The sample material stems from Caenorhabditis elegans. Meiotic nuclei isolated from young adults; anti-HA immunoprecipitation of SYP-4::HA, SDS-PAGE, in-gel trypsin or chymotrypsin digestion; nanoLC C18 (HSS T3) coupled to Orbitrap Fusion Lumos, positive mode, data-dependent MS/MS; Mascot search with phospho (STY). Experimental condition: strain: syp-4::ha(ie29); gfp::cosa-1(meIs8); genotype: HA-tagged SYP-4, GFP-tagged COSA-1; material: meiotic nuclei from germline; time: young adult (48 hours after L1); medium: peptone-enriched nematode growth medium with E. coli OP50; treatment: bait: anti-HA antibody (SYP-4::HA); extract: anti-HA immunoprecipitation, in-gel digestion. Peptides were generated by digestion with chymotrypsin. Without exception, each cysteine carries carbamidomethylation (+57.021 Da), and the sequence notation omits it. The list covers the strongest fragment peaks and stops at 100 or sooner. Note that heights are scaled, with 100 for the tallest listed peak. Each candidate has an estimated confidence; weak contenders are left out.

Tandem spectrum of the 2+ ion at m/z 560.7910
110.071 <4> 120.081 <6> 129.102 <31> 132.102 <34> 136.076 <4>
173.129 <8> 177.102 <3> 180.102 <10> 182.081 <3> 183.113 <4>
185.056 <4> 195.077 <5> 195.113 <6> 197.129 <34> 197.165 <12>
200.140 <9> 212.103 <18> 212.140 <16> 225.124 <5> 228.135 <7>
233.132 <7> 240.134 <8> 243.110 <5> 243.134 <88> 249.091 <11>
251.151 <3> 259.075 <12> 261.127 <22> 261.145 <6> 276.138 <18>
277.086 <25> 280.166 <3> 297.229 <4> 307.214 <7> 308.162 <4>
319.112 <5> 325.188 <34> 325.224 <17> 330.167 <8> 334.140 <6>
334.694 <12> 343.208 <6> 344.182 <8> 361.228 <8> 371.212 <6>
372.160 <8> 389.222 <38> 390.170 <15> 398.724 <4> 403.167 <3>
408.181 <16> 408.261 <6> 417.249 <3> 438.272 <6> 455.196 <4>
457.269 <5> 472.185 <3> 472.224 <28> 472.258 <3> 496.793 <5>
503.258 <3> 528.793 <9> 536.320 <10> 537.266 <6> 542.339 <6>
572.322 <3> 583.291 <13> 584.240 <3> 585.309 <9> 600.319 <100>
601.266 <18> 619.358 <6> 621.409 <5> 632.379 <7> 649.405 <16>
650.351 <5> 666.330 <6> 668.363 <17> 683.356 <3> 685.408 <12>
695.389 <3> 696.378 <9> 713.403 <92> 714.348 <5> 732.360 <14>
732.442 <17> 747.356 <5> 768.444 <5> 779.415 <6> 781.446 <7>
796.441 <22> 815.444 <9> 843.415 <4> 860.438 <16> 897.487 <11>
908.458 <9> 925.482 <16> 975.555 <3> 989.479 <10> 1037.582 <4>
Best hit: KM(+15.99)LPNLM(+15.99)EL 0.99
Modified residues: oxidation on M2 and oxidation on M7; Monoisotopic mass: 1119.5668 Da; Mass error: +0.6 ppm; Bonds covered: 6 of 8; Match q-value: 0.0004; Source protein: Acidic leucine-rich nuclear phosphoprotein 32-related protein 2 (T19H12.2, O01615); Residues: 107-115; Neutral mass: 1119.567 Da
Ion assignments: y1+ = 132.10; y2+ = 261.15; y3+ = 408.18; y6+ = 732.36; b2+ = 276.14; b3+ = 389.22; b5+ = 600.32; b6+ = 713.40; b7+ = 860.44; b8+ = 989.48; y2-H2O+ = 243.13; y3-CH4SO+ = 344.18; y3-H2O+ = 390.17; y4-CH4SO+ = 457.27; y4-H2O+ = 503.26; y6-CH4SO+ = 668.36; y6-H2O+ = 714.35; y7-CH4SO+ = 781.45; b2-CH4SO+ = 212.14; b3-CH4SO+ = 325.22; b3-H2O+ = 371.21; b5-CH4SO+ = 536.32; b5-NH3+ = 583.29; b6-CH4SO+ = 649.41; b6-H2O+ = 695.39; b6-NH3+ = 696.38; b7-CH4SO+ = 796.44; b7-NH3+ = 843.42; b8-CH4SO+ = 925.48; a3+ = 361.23; a5+ = 572.32; a6+ = 685.41; parent-CH4SO++ = 528.79; int NL-CO = 200.14; int PN = 212.10; int NL = 228.14; int M(+15.99)L-CO = 233.13; int M(+15.99)E-CO = 249.09; int M(+15.99)E-H2O = 259.08; int M(+15.99)L = 261.13; int M(+15.99)E = 277.09; int LPN = 325.19; int LPNL = 438.27; int M(+15.99)LPN = 472.22; int PNLM(+15.99)E = 601.27